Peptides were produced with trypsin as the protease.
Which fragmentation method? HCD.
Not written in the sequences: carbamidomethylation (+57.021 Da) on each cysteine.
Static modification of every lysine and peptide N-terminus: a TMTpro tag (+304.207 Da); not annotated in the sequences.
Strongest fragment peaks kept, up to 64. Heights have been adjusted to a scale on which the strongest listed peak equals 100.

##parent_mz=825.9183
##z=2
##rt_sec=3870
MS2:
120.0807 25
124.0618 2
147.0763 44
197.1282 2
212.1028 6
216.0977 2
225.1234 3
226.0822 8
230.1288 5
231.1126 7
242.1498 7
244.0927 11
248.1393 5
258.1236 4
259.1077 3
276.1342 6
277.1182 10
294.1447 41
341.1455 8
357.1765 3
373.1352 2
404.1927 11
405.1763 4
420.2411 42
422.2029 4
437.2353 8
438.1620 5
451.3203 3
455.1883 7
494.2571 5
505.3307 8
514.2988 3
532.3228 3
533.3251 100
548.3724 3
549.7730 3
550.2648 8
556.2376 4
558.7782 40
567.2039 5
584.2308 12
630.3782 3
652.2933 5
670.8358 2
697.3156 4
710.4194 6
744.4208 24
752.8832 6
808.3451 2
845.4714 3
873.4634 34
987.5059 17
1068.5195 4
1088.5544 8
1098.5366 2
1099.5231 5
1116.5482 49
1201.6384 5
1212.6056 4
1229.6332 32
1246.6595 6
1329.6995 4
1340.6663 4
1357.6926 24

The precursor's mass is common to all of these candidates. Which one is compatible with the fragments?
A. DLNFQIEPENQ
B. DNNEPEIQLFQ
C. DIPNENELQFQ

C; DIPNENELQFQ.

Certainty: confident
Peaks accounted for:
- 147.08: y1 +Q
- 294.14: y2 +F
- 422.20: y3 +Q
- 420.24: b1 +D
- 533.33: b2 +I
- 630.38: b3 +P
- 744.42: b4 +N
- 873.46: b5 +E
- 987.51: b6 +N
- 1116.55: b7 +E
- 1229.63: b8 +L
- 1357.69: b9 +Q
- 276.13: y2-H2O
- 277.12: y2-NH3
- 404.19: y3-H2O
- 405.18: y3-NH3
- 1098.54: b7-H2O
- 1099.52: b7-NH3
- 1212.61: b8-NH3
- 1340.67: b9-NH3
- 505.33: a2
- 845.47: a5
- 1088.55: a7
- 1201.64: a8
- 1329.70: a9
- 212.10: int(PN)
- 216.10: int(NE-CO)
- 226.08: int(NE-H2O)
- 242.15: int(LQ)
- 244.09: int(NE)
- 341.15: int(PNE)
- 357.18: int(NEL)
- 373.14: int(ENE)
- 455.19: int(PNEN)
- 584.23: int(PNENE)
- 697.32: int(PNENEL)
- 120.08: imm F